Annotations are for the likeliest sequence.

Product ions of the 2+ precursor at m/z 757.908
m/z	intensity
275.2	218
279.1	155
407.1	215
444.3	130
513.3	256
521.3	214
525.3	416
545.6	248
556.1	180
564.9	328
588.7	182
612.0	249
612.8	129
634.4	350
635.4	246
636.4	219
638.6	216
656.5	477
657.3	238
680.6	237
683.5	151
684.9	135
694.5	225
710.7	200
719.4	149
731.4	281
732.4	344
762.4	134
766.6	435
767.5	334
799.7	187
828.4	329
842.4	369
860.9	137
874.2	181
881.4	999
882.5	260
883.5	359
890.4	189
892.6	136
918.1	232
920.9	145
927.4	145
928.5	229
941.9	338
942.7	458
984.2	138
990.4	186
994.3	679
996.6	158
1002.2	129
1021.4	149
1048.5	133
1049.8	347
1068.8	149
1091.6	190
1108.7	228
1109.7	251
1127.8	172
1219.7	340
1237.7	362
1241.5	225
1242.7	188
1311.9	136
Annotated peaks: 275.2 (y3 +AGK), 525.3 (y5 +HL), 766.6 (y7 +IQ), 881.4 (y8 +D), 994.3 (y9 +I), 1108.7 (y10 +N), 279.1 (b2 +(+27.99)-HI), 407.1 (b3 +Q), 521.3 (b4 +N), 634.4 (b5 +I), 990.4 (b8 +DIQ), 656.5 (b11^2+ +HLA), 1091.6 (y10-NH3), 731.4 (b6-H2O), 1109.7 (b9-H2O), 882.5 (y8 M+1)
Candidate sequences:
1. (+27.99)-HIQNIDIQHLAGK 80%

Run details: Material from Homo sapiens was analysed. Sample details: material: blood plasma, immunodepleted of 14 abundant proteins. Digestion enzyme: trypsin. The instrument was LTQ Orbitrap Elite, and the fragmentation method was CID. Expect fragment mass errors of up to 0.5 m/z.